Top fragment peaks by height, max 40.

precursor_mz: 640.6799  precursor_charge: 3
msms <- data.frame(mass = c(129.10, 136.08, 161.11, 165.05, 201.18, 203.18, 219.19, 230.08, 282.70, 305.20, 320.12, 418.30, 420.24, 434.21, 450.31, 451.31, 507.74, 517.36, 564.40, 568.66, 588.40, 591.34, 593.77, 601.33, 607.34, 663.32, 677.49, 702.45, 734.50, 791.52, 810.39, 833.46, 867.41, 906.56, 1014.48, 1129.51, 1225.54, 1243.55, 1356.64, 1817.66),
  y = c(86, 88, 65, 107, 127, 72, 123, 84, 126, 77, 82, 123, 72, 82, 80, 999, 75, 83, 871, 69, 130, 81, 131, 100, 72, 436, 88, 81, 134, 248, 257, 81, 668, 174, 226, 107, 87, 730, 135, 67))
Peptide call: (+304.21)-DAGDFGFDGGLLK(+304.21) [99%]
PTMs: an iTRAQ 8-plex tag on the N-terminus and an iTRAQ 8-plex tag on K13
Precursor mass error: -3.7 ppm
Intensity explained: 73%
Bond coverage: 10 of 12
Fragment matches: 451.31 is y1 | 564.40 is y2 | 1243.55 is b10 | 867.41 is b6 | 663.32 is b4 | 810.39 is b5 | 791.52 is y5 | 1014.48 is b7 | 906.56 is y6 | 1356.64 is b11 | 734.50 is y4 | 282.70 is y2++ | 1129.51 is b8 | 677.49 is y3 | 1225.54 is b10-H2O | 230.08 is internal-DGG | 320.12 is internal-GDF | 420.24 is b1

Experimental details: The sample material stems from Phaeodactylum tricornutum. Sample details: material: cells; fraction: fraction 1. The mass spectrometer was LTQ Orbitrap Velos.